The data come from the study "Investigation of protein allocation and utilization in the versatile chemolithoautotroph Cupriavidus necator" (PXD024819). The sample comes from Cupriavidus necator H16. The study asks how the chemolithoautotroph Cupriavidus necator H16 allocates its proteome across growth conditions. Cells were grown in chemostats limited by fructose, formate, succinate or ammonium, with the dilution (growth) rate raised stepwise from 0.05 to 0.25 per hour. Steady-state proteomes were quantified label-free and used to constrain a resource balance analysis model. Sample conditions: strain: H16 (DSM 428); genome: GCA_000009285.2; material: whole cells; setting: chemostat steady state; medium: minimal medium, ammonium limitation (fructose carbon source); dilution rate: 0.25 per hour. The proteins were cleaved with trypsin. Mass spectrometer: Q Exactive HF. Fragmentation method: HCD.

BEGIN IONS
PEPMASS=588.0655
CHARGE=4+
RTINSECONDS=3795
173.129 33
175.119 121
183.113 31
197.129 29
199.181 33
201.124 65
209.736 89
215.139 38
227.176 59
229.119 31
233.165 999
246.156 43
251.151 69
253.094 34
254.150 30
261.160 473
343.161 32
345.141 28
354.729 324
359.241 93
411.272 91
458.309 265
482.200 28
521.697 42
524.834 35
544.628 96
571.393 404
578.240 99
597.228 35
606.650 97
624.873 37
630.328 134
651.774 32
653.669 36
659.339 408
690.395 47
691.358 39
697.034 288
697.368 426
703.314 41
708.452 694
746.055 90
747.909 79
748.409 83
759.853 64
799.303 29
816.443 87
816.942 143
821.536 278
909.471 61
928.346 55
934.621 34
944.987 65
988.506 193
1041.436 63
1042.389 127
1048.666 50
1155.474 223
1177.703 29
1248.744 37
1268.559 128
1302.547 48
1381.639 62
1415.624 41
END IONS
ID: IFISAGEHDMAENIIHLVLAR (confidence 0.99)
Formula: C105H169N29O30S
Calculated mass: 2348.2311 Da
Backbone bonds with an ion: 19 of 20
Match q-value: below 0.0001
Protein match: 3-methylmercaptopropionyl-CoA dehydrogenase (acaD, Q0KEG1)
Protein positions: 197-217
Precursor neutral mass: 2348.233 Da
Residues the ladder does not order: G6-E7
Ion assignments:
233.165 a2
708.452 y6
261.160 b2
697.368 y19+++ isotope
659.339 y18+++
571.393 y5
354.729 y6++
697.034 y19+++
821.536 y7
458.309 y4
988.506 y18++
816.942 y14++ isotope
630.328 y17+++
175.119 y1
606.650 y16+++
544.628 y14+++
359.241 y3
411.272 y7++
746.055 y20+++
816.443 y14++
748.409 y13++ isotope
747.909 y13++
251.151 int. IH
201.124 int. IS
944.987 y17++
909.471 y16++
227.176 int. II
1048.666 y9
690.395 y12++
246.156 y2
1415.624 b13
624.873 y11++
1248.744 y11
524.834 y9++
934.621 y8
253.094 int. HD
173.129 int. IS-CO
199.181 int. II-CO
183.113 int. IS-H2O
1177.703 y10
345.141 int. SAGE